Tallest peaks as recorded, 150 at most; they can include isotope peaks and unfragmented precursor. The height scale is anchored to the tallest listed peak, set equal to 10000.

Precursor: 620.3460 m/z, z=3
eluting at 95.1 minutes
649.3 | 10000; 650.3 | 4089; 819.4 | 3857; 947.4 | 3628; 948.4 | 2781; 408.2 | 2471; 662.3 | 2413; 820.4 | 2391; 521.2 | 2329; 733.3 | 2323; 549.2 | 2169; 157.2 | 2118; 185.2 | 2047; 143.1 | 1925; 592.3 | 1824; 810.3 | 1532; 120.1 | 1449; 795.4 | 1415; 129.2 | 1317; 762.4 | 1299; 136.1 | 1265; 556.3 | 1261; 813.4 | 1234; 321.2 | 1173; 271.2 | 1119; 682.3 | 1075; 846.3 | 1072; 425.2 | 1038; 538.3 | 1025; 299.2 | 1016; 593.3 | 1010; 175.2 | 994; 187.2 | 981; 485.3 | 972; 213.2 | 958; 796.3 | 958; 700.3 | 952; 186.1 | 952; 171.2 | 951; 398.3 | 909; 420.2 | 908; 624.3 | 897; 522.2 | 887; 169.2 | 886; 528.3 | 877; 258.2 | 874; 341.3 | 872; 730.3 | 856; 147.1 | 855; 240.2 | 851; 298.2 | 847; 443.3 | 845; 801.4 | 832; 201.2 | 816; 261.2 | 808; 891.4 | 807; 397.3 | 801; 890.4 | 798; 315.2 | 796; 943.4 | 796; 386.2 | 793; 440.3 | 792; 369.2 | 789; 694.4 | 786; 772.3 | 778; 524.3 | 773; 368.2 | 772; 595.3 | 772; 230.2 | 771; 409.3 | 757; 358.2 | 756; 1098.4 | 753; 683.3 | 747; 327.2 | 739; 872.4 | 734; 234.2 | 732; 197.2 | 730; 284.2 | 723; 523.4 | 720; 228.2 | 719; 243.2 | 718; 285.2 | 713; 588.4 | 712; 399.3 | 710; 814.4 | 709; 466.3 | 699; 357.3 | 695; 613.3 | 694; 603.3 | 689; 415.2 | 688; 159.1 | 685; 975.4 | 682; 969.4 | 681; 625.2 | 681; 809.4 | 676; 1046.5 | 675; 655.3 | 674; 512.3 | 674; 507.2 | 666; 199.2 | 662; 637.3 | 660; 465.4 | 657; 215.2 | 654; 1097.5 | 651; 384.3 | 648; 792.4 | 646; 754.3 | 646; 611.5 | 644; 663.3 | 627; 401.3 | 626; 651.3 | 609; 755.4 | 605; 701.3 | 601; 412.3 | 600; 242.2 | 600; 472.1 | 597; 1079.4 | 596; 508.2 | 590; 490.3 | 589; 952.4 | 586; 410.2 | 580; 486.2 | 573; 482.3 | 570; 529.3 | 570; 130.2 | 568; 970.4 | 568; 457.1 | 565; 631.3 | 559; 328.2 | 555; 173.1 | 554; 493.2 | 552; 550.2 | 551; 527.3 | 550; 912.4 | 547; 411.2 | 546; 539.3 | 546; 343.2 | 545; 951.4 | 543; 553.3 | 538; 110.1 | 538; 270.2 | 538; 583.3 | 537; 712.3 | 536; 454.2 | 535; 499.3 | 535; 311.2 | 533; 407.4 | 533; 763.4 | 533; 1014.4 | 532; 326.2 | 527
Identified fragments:
y1 +K 147.1
y2 +S 234.2
y3 +S 321.2
y4 +S 408.2
y5 +L 521.2
y5(2+) 261.2
y6 +A 592.3
y7 +G 649.3
y8 +I 762.4
y9 +G 819.4
y10 +A 890.4
y11 +G 947.4
y12 +V 1046.5
y14(2+) +SL 624.3
b3 +SGI 258.2
b4 +G 315.2
b5 +A 386.2
b6 +G 443.3
b7 +I 556.3
b8 +G 613.3
b9 +S 700.3
b10 +L 813.4
b11 +V 912.4
b12 +G 969.4
b12(2+) 485.3
b14 +AG 1097.5
b14(2+) 549.2
y7-18 631.3
b7-18 538.3
b9-18 682.3
b10-18 795.4
y19(2+) or y9-18 801.4
y4+i 409.3
y5+i 522.2
y7+i 650.3
y8+i 763.4
b10+i 814.4
y9+i 820.4
y11+i 948.4
Leading candidate: SGIGAGIGSLVGAGIGALSSSK (firm, 99%)
Mods: none | Explained intensity: 41% | Bonds covered: 19 of 21 | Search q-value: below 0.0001 | Stretches of unproven order: S1-I3

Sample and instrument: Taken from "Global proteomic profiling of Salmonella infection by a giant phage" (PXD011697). Source organism: Salmonella phage SPN3US. Conditions of this sample: material: cells; medium: M9CA medium with glucose. Enzyme used for proteolysis: trypsin. Which instrument? Orbitrap Fusion Lumos. Low-resolution MS/MS; allow 0.5 m/z on fragment masses.